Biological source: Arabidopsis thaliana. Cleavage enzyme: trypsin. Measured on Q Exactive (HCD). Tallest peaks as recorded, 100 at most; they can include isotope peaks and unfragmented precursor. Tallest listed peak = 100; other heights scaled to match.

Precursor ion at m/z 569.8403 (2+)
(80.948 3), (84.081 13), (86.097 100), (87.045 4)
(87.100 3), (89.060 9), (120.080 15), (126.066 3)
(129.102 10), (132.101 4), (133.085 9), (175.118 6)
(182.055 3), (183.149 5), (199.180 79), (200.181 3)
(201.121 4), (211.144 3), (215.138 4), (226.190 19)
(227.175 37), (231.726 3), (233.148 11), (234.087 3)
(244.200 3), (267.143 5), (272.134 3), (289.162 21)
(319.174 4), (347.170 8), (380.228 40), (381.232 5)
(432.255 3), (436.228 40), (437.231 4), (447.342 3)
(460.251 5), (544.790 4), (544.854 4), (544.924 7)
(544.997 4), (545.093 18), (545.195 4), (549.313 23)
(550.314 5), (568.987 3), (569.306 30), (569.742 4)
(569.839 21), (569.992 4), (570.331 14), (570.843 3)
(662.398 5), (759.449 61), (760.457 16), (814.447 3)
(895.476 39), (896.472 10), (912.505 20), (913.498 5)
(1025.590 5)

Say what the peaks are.
175.118 y1, 289.162 y3, 436.228 y4, 549.313 y5, 662.398 y6, 759.449 y7, 912.505 y8, 1025.590 y9, 227.175 b2, 380.228 b3, 272.134 y3-NH3, 895.476 y8-NH3, 199.180 a2, 569.839 precursor 2+, 183.149 int. PI-CO, 211.144 int. PI, 267.143 int. LH[+15.9949], 86.097 imm(L/I), 120.080 imm(F), 87.100 imm(L/I) M+1, 200.181 a2 M+1, 381.232 b3 M+1, 437.231 y4 M+1, 550.314 y5 M+1, 760.457 y7 M+1, 896.472 y8-NH3 M+1

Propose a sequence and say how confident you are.
LLH[+15.9949]PILFGGR [90%]

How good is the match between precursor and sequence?
The error is +0.2 ppm relative to the theoretical m/z of 569.8402.

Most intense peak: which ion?
The signal at m/z 86.097 corresponds to imm(L/I), namely the immonium ion of leucine or isoleucine.

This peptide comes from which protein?
DEK domain-containing chromatin-associated protein 3 (DEK3, Q9SUA1), residues 372 to 381 (shared; other genes: 4).

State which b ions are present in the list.
b2 and b3.